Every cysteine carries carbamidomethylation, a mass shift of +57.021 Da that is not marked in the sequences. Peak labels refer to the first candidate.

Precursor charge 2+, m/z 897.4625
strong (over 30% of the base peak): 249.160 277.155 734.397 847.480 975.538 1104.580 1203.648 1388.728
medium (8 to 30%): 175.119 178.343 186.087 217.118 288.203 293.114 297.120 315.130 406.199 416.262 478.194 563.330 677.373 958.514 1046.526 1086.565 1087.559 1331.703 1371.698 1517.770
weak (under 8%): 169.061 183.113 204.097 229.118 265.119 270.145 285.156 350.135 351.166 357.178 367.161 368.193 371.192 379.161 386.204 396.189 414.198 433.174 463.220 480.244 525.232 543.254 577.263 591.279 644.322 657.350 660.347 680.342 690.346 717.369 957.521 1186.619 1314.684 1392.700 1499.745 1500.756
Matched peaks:
175.119: y1
288.203: y2
416.262: y3
563.330: y4
677.373: y5
734.397: y6
847.480: y7
975.538: y8
1104.580: y9
1203.648: y10
1331.703: y11
1388.728: y12
1517.770: y13
277.155: b2
406.199: b3
463.220: b4
591.279: b5
690.346: b6
660.347: y5-NH3
717.369: y6-NH3
958.514: y8-NH3
1086.565: y9-H2O
1087.559: y9-NH3
1186.619: y10-NH3
1314.684: y11-NH3
657.350: y11-H2O 2+
1371.698: y12-NH3
1500.756: y13-NH3
249.160: a2
186.087: internal-GQ
229.118: internal-VE
265.119: internal-YE-CO
285.156: internal-GQV
293.114: internal-YE
297.120: internal-EGQ-H2O
315.130: internal-EGQ
350.135: internal-YEG
357.178: internal-QVE
371.192: internal-EQL
414.198: internal-EGQV
478.194: internal-YEGQ
Proposed peptide: LYEGQVEQLGNFQLR
Estimated probability: 0.99
Molecular formula: C80H124N22O25
Monoisotopic mass: 1792.9108 Da
Precursor error: -0.2 ppm
Cleavages seen: 13 of 14
Observed mass: 1792.910 Da
Order taken from the database: L1-Y2

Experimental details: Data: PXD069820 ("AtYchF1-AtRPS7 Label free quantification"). The sample is from Arabidopsis thaliana. Total protein from 11-day-old whole seedlings, chloroform-methanol precipitation, urea lysis, DTT/iodoacetamide, overnight tryptic digestion, C18 desalting; label-free LC-MS/MS on an Orbitrap Fusion Lumos. Recorded for this sample: material: whole seedlings; time: 11 days old. Peptides were generated by digestion with trypsin. The spectra come from Orbitrap Fusion Lumos, and fragmentation was by HCD.